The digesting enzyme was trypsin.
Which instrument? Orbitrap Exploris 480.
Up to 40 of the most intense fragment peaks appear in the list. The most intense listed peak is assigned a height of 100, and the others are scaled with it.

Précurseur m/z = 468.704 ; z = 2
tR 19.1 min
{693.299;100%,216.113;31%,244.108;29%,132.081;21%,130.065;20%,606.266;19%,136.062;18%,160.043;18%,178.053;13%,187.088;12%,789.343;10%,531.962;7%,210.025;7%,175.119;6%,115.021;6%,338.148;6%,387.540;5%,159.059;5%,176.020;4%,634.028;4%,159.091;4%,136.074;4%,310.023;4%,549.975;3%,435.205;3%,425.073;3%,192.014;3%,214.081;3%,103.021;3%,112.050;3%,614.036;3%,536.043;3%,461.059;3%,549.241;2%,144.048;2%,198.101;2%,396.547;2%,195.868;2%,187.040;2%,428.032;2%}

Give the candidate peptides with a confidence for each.
GWSGNMER 0.99

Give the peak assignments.
y6	693.299
a2	216.113
b2	244.108
y5	606.266
y1	175.119
y6-H2O²⁺	338.148
W immonium	159.091
y3	435.205
y4	549.241

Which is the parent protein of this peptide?
Putative endoplasmin-like protein (HSP90B2P, Q58FF3), residues 292 to 299 (other genes whose proteins hold it: 1).

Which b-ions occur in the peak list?
b2.

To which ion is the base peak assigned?
The ion y6 gives the peak at m/z 693.299; it corresponds to the last 6 residues (SGNMER), charge 1+.